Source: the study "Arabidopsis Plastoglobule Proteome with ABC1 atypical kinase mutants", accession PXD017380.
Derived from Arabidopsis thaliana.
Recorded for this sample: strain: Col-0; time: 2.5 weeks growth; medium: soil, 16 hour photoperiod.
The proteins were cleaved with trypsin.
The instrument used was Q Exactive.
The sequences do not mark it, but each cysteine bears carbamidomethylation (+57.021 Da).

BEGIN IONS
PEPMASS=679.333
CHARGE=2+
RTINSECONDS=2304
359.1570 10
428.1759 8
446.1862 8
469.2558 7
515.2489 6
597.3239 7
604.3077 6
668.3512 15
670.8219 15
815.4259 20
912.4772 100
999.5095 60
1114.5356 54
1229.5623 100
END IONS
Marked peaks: [(469.2558, "y3"), (597.3239, "y4"), (668.3512, "y5"), (815.4259, "y6"), (912.4772, "y7"), (999.5095, "y8"), (1114.5356, "y9"), (1229.5623, "y10"), (359.1570, "b3"), (446.1862, "b4"), (428.1759, "b4-H2O"), (670.8219, "parent-NH3(2+)")]
Top candidate: KDDSPFAQFFR 99%
Formula: C63H88N16O18
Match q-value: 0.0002
Precursor neutral mass: 1356.651 Da